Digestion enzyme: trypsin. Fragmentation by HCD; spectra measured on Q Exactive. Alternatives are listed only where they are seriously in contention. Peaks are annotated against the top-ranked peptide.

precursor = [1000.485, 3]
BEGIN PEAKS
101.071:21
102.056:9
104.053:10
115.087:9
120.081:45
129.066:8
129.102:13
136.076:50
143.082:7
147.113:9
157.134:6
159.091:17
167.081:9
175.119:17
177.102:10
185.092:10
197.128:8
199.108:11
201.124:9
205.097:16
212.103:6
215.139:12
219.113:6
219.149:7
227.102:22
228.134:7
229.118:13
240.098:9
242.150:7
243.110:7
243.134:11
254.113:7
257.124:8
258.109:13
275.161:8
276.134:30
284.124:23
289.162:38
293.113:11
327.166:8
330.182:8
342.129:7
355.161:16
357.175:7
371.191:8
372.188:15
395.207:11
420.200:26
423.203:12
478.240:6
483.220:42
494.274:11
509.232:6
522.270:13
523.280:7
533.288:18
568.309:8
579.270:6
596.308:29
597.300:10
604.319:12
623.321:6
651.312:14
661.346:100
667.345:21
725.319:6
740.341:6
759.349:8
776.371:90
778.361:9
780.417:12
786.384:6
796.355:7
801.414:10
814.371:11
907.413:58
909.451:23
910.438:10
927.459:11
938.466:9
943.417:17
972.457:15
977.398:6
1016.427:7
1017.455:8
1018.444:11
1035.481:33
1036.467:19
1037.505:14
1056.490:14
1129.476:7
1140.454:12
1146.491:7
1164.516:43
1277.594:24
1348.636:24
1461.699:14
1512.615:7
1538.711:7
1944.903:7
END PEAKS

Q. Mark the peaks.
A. 175.119: y1+, 289.162: y3+, 420.200: y4+, 533.288: y5+, 604.319: y6+, 661.346: y7+, 776.371: y8+, 907.413: y9+, 1035.481: y10+, 1164.516: y11+, 1277.594: y12+, 1348.636: y13+, 1461.699: y14+, 972.457: y19++, 205.097: b2+, 276.134: b3+, 423.203: b4+, 522.270: b5+, 651.312: b6+, 814.371: b7+, 943.417: b8+, 1056.490: b9+, 1538.711: b14+, 759.349: y8-NH3+, 1018.444: y10-NH3+, 1146.491: y11-H2O+, 786.384: y15-H2O++, 796.355: b7-H2O+, 177.102: a2+, 395.207: a4+, 494.274: a5+, 623.321: a6+, 129.066: internal-GA, 199.108: internal-PE-CO, 201.124: internal-VE-CO, 215.139: internal-EI-CO, 219.113: internal-FA, 227.102: internal-PE, 229.118: internal-VE, 240.098: internal-EQ-H2O, 242.150: internal-QL, 243.134: internal-EI, 257.124: internal-GAQ, 258.109: internal-EQ, 284.124: internal-PEG, 293.113: internal-EY, 355.161: internal-PEGA, 357.175: internal-N(deam)GAL, 371.191: internal-LEQ, 483.220: internal-PEGAQ, 596.308: internal-PEGAQL, 101.071: Imm-Q, 102.056: Imm-E, 104.053: Imm-M, 120.081: Imm-F, 136.076: Imm-Y

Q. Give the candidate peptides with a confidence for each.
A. GFAFVEYEIPEGAQLALEQMN(deam)GALMGGR (prob. 99%)

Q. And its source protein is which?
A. Poly(U)-binding-splicing factor hfp (hfp, Q8T6B9), residues 172 to 199.

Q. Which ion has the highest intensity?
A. The signal at m/z 661.346 corresponds to y7+, namely the last 7 residues (GALMGGR), charge 1+.

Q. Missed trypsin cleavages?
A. No.